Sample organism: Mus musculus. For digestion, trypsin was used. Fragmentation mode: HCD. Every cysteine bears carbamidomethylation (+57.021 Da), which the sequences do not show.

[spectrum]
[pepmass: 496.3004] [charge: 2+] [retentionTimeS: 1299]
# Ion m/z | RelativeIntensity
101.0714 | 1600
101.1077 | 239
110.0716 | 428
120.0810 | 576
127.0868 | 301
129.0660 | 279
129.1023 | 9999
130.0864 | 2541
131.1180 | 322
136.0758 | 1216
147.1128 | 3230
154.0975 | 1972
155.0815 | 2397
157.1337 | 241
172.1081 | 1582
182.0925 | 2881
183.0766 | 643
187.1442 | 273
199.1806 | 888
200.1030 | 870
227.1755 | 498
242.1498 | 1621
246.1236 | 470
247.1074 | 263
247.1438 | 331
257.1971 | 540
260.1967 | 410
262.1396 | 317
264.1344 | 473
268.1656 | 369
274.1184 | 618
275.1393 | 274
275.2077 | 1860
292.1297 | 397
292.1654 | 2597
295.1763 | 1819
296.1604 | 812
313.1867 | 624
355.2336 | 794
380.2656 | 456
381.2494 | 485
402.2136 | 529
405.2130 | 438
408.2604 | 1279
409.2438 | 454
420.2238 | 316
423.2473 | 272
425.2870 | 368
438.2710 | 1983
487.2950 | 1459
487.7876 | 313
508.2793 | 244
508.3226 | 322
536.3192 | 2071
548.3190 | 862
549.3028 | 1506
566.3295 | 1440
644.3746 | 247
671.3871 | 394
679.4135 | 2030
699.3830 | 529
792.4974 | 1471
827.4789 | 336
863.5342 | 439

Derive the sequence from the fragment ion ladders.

The precursor at m/z 496.3004, charge 2+, has a neutral mass of 990.586 Da.

y ladder, starting at 19.018 for water plus a proton, read from the C-terminus:
y1 147.1128: +128.0950 = K
y2 275.2077: +128.0949 = K
y3 438.2710: +163.0633 = Y
y4 566.3295: +128.0585 = Q
y5 679.4135: +113.0840 = L/I
y6 792.4974: +113.0839 = L/I
y7 863.5342: +71.0368 = A
Going from the last y ion to the whole peptide (MH+): 128.06 = Q

The b series is read from the N-terminus and starts from a proton (1.007):
b2 200.1030: +199.0957 = possibly A + Q
b3 313.1867: +113.0837 = L/I

The peptide in the match is QALLQYKK, at 990.586 Da by calculation. Telling L from I takes more than these masses.

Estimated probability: 99%
What each peak is: 129.1023 y1-H2O, 147.1128 y1, 182.0925 b2-H2O, 292.1654 YK internal, 130.0864 y1-NH3, 536.3192 b5-H2O, 679.4135 y5, 438.2710 y3, 275.2077 y2, 295.1763 b3-H2O, 242.1498 LQ internal, 101.0714 a1, 172.1081 a2, 549.3028 y4-NH3, 792.4974 y6, 487.2950 precursor-H2O++, 566.3295 y4, 408.2604 b4-H2O, 136.0758 Imm-Y, 199.1806 LL-CO internal, 200.1030 b2, 548.3190 y4-H2O, 296.1604 b3-NH3, 355.2336 LLQ internal, 183.0766 b2-NH3, 313.1867 b3, 257.1971 y2-H2O, 699.3830 b6-H2O, 227.1755 LL internal, 264.1344 QY-CO internal, 409.2438 b4-NH3, 863.5342 y7, 405.2130 LQY internal, 292.1297 QY internal, 827.4789 b7-H2O, 420.2238 QYK internal, 487.7876 precursor-NH3++, 423.2473 b7++, 101.1077 Imm-K